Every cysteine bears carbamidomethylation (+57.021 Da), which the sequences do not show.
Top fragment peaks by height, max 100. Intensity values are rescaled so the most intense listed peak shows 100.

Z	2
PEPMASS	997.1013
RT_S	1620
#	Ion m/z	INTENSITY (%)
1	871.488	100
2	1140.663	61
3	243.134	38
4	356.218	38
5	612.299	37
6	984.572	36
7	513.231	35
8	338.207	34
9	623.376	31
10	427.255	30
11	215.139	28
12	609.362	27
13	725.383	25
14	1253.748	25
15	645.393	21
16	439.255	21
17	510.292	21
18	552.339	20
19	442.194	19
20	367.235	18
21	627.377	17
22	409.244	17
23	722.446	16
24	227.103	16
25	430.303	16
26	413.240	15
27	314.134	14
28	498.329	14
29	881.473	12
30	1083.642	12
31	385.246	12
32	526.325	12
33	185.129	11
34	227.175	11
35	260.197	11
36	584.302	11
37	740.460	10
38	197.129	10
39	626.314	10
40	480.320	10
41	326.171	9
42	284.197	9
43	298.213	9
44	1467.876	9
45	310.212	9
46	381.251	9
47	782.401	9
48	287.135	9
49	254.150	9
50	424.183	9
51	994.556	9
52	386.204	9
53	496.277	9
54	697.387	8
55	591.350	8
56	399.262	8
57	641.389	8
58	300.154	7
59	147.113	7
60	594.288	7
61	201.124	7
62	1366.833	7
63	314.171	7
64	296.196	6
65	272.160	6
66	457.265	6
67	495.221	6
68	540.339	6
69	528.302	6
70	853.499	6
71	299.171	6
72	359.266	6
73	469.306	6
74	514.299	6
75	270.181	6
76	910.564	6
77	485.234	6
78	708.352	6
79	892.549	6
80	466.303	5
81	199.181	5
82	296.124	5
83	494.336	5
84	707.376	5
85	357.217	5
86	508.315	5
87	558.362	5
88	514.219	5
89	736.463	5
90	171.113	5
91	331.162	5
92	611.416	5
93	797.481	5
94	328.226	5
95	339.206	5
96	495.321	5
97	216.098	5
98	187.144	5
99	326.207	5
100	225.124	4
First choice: EILAVTLLGVIPESQAVLK
Confidence: near certain, 99%
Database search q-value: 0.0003 | Observed mass: 1992.188 Da | Order not shown by the fragments: E1-I2, P12-E13
What each peak is:
147.113,y1
260.197,y2
359.266,y3
430.303,y4
558.362,y5
645.393,y6
871.488,y8
984.572,y9
1083.642,y10
1140.663,y11
1253.748,y12
1366.833,y13
1467.876,y14
243.134,b2
356.218,b3
427.255,b4
526.325,b5
627.377,b6
740.460,b7
910.564,b9
225.124,b2-H2O
338.207,b3-H2O
409.244,b4-H2O
508.315,b5-H2O
609.362,b6-H2O
722.446,b7-H2O
892.549,b9-H2O
215.139,a2
328.226,a3
399.262,a4
498.329,a5
171.113,internal AV
185.129,internal LA
199.181,internal IL-CO
201.124,internal VT
216.098,internal SQ
227.103,internal PE
227.175,internal IL
254.150,internal AVT-H2O
270.181,internal LGV
272.160,internal AVT
284.197,internal LAV
287.135,internal SQA
296.124,internal PES-H2O
298.213,internal ILA
299.171,internal QAV
310.212,internal VIP
314.134,internal PES
367.235,internal GVIP
385.246,internal LAVT
386.204,internal SQAV
439.255,internal VIPE
442.194,internal PESQ
513.231,internal PESQA
612.299,internal PESQAV

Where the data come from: Digestion was done with trypsin. Data were collected with HCD fragmentation on Q Exactive.